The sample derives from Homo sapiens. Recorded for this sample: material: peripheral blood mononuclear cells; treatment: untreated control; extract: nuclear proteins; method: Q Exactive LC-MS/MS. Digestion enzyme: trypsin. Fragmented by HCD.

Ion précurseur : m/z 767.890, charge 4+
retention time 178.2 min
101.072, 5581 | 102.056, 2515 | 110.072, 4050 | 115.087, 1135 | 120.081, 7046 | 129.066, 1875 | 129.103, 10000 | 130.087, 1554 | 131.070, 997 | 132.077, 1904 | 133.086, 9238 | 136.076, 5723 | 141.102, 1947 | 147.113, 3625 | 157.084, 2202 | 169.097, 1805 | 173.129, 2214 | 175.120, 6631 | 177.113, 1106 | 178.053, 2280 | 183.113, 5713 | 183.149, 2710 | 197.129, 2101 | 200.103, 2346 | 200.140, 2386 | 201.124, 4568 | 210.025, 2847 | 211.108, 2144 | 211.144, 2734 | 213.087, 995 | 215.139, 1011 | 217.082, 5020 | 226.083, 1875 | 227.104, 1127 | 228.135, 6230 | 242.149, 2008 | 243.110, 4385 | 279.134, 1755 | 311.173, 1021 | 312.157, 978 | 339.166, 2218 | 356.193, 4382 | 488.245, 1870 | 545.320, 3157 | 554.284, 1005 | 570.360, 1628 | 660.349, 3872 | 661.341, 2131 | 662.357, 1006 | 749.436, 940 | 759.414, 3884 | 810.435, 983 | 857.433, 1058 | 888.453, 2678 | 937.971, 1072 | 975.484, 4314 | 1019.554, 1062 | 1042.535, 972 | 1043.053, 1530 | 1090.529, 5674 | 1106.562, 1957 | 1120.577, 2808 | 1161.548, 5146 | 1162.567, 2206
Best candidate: INQLSELADPLKDELN[Deamidated]LADSEVDNQKR
Assignment confidence: 75%
Runners-up: INQLSELADPLKDELNLADSEVDNQKR picked at isotope +1, probability 10%; another sequence or form, probability 15%
Protein: Structural maintenance of chromosomes protein 6 (SMC6, Q96SB8); Protein positions: 787-813; Measured neutral mass: 3067.531 Da
Peak identities for the leading candidate:
175.120 → y1
228.135 → b2
1090.529 → y9
101.072 → immonium Q
1161.548 → y10
356.193 → b3
975.484 → y8
759.414 → y6
660.349 → y5
545.320 → y4
888.453 → y7
102.056 → immonium E
200.140 → a2
339.166 → b3-NH3
211.108 → b2-NH3
488.245 → y8++
937.971 → y16++